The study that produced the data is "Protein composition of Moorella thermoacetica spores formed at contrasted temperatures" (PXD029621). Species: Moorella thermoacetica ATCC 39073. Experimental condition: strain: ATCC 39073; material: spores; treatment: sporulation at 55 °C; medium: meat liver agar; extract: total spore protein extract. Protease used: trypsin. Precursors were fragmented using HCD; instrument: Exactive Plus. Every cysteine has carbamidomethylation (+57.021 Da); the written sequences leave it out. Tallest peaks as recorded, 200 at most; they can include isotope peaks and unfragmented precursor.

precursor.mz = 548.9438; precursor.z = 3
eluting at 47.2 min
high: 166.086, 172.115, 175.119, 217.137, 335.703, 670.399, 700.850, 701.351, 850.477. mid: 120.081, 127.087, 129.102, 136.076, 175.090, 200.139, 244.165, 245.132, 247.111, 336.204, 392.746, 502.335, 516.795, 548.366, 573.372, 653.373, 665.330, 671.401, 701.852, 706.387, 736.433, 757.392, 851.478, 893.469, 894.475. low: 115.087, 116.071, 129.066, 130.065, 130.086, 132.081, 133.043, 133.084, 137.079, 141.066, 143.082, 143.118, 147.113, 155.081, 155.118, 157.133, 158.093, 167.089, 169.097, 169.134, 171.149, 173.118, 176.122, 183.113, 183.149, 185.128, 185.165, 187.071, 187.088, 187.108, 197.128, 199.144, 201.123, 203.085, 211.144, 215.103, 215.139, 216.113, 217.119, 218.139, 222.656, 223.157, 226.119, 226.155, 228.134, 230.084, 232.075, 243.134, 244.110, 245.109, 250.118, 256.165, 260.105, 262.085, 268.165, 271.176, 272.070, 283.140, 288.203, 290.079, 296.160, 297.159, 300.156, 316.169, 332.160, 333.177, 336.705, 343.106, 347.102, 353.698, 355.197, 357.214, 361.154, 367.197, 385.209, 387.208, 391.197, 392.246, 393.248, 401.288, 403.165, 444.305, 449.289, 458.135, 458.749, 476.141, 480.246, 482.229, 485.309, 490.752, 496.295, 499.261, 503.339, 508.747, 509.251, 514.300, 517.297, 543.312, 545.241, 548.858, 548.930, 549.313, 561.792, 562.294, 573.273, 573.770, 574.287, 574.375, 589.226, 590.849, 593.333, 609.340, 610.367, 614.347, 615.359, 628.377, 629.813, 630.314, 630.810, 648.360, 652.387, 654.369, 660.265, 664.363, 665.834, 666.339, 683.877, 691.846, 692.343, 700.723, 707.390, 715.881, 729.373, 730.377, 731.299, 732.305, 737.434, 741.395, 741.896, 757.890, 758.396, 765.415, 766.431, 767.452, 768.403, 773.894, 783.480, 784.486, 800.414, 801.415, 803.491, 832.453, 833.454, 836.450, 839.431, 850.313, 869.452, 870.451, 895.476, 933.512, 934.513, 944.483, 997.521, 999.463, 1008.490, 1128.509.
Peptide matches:
- MIAALECADPELRR - 99%
Modifications: only the fixed ones | Theoretical neutral mass: 1643.8123 Da | Matched intensity: 42% | Bonds covered: 9 of 13 | Order not fixed by the main ion series: C7-D9, P10-E11, L12-R13
What each peak is: 175.119 (y1) | 444.305 (y3) | 222.656 (y3(2+)) | 670.399 (y5) | 335.703 (y5(2+)) | 508.747 (y8(2+)) | 573.273 (y9(2+)) | 629.813 (y10(2+)) | 665.330 (y11(2+)) | 700.850 (y12(2+)) | 757.392 (y13(2+)) | 245.132 (b2) | 316.169 (b3) | 387.208 (b4) | 158.093 (y1-17) | 652.387 (y5-18) | 653.373 (y5-17) | 768.403 (y6-17) | 839.431 (y7-17) | 999.463 (y8-17) | 1128.509 (y9-17) | 691.846 (y12-18(2+)) | 217.137 (a2) | 256.165 (internal IAA) | 347.102 (internal CAD) | 385.209 (internal AALE) | 403.165 (internal LEC) | 476.141 (internal ECAD) | 133.043 (immonium C(cam)) | 176.122 (y1 M+1) | 218.139 (a2 M+1) | 223.157 (y3(2+) M+1) | 336.204 (y5(2+) M+1) | 336.705 (y5(2+) M+2) | 509.251 (y8(2+) M+1) | 573.770 (y9(2+) M+1) | 630.314 (y10(2+) M+1) | 630.810 (y10(2+) M+2) | 665.834 (y11(2+) M+1) | 666.339 (y11(2+) M+2) | 671.401 (y5 M+1) | 692.343 (y12-18(2+) M+1) | 701.351 (y12(2+) M+1) | 701.852 (y12(2+) M+2) | 757.890 (y13(2+) M+1) | 758.396 (y13(2+) M+2)